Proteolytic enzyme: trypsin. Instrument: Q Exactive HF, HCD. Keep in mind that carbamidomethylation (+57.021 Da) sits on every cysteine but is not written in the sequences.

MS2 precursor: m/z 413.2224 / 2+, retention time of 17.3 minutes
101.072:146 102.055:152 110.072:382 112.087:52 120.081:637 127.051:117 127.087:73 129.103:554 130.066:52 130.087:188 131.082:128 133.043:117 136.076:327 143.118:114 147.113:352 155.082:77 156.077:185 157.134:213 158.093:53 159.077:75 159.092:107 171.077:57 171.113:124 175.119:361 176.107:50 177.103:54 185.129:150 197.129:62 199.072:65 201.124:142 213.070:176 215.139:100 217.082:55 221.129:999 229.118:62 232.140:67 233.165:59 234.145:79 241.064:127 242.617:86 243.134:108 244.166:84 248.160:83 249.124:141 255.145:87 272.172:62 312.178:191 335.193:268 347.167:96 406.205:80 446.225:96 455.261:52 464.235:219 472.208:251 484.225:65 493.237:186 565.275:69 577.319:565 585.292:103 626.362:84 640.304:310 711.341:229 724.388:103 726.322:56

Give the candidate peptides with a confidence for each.
1. TFIESTK - secure, 99%

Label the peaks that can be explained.
* 147.11 = y1
* 248.16 = y2
* 335.19 = y3
* 464.24 = y4
* 577.32 = y5
* 724.39 = y6
* 249.12 = b2
* 129.10 = y1-H2O
* 130.09 = y1-NH3
* 446.23 = y4-H2O
* 221.13 = a2
* 102.06 = imm E
* 120.08 = imm F

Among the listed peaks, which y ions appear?
y1, y2, y3, y4, y5 and y6.

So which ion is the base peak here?
The signal at m/z 221.129 corresponds to a2, namely the first 2 residues (TF), charge 1+, minus CO.

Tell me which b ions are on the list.
b2.